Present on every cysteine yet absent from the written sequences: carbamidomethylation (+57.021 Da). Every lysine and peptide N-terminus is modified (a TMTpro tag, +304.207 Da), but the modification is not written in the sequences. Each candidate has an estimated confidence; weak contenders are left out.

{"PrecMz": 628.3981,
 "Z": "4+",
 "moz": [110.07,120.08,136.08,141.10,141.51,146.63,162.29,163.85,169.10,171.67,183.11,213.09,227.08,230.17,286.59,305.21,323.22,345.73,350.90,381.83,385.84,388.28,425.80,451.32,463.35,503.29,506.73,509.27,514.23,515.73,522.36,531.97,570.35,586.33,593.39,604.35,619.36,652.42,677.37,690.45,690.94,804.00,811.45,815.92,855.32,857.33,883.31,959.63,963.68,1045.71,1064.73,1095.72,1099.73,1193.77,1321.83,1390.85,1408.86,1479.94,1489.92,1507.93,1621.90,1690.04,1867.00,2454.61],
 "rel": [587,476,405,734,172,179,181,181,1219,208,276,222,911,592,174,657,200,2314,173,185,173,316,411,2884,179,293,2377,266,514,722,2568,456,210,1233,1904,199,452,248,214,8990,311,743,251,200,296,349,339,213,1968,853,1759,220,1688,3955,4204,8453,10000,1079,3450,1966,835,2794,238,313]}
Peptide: no peptide assigned
Observed mass: 2509.563 Da

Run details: For digestion, trypsin was used. Spectra from Orbitrap Exploris 480. Peaks come from MaxQuant's processed lists, in which most multiply charged fragments are given as 1+.